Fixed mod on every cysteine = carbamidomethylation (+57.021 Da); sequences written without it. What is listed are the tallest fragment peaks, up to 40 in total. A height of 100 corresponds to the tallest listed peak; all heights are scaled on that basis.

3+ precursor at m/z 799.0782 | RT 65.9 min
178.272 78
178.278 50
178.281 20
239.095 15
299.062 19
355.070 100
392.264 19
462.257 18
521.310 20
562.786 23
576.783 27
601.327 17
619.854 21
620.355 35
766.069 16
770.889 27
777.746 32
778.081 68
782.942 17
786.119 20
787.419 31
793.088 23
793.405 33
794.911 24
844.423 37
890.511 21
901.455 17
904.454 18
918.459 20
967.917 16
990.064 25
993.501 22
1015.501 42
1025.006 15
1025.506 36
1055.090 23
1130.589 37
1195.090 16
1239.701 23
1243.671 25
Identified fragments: p-CH4SO^3+i (778.081), b9 (1015.501), y9 (1130.589), b14^2 (844.423), p-NH3^3 (793.405), p-CH4SO^3 (777.746), b7 (787.419), b10^2 (576.783), b13^2 (770.889), y10 (1243.671), y4 (462.257), b8 (901.455), b17^2 (1025.006)
Top hit: RM[+15.9949]SPSLVNNHLFQFFVDLSK
Chance of being right: 90%
Formula: C109H167N29O30S
Precursor error: -1.1 ppm
Explained intensity: 36%
Bond coverage: 9 of 19
Taxon: Saccharomyces cerevisiae

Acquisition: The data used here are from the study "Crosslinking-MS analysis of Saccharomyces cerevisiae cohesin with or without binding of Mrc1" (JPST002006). This one is from Saccharomyces cerevisiae. Purified proteins crosslinked with sulfo-SDA (UV 365 nm), acetone precipitated, reduced, alkylated, digested with LysC and trypsin, desalted on C18 StageTips, and fractionated by peptide size exclusion chromatography to enrich crosslinks; Orbitrap Fusion Lumos. Conditions of this sample: material: purified proteins (cohesin, Tof1-Csm3, Chl1); treatment: with Mrc1; extract: size exclusion chromatography crosslink enrichment; fraction: SEC fraction 7. Proteins were cut into peptides with trypsin. The experiment used Orbitrap Fusion Lumos as its mass spectrometer.